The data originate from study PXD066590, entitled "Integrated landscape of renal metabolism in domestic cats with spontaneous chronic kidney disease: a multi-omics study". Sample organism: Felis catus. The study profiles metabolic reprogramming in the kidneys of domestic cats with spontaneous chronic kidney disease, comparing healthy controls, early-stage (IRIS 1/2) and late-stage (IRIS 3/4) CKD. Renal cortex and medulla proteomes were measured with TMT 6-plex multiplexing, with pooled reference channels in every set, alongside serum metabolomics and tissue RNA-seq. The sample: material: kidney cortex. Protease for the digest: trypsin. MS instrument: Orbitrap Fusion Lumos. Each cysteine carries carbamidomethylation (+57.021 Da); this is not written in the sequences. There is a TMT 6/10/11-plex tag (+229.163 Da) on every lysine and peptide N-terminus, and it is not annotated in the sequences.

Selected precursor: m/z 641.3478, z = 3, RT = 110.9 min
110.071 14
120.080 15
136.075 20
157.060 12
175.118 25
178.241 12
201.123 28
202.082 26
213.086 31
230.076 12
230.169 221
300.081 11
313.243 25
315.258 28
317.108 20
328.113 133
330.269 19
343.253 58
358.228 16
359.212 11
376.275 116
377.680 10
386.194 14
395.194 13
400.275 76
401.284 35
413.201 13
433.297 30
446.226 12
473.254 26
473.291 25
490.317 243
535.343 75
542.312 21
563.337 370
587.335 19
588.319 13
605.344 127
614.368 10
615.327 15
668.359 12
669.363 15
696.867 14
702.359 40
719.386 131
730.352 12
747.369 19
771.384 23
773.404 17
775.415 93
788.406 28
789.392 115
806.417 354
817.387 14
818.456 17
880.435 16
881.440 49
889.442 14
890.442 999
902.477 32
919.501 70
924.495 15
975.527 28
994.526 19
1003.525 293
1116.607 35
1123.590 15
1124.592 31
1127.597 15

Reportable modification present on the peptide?
Nope.

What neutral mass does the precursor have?
It comes to 1921.022 Da, via (m/z − 1.00728) × 3.

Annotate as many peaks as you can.
376.275: y1 +K
490.317: y2 +N
605.344: y3 +D
719.386: y4 +N
806.417: y5 +S
919.501: y6 +I
343.253: b1 +I
400.275: b2 +G
563.337: b3 +Y
775.415: b5 +PD
890.442: b6 +D
1003.525: b7 +I
1116.607: b8 +I
473.291: y2-NH3
587.335: y3-H2O
588.319: y3-NH3
702.359: y4-NH3
788.406: y5-H2O
789.392: y5-NH3
395.194: y5-NH3++
902.477: y6-NH3
315.258: a1
535.343: a3
975.527: a7
201.123: internal-IS
202.082: internal-SN
213.086: internal-PD
230.076: internal-ND
317.108: internal-SND
328.113: internal-PDD
136.075: imm(Y)
230.169: intact tag

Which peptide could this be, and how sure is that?
IGYPDDIISNDNK
Chance of being right: 99%
Not ruled out: -

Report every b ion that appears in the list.
b1, b2, b3, b5, b6, b7 and b8.

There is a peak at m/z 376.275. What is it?
Ion: y1. m/z: 376.275. Corresponds to the last residue (K), charge 1+.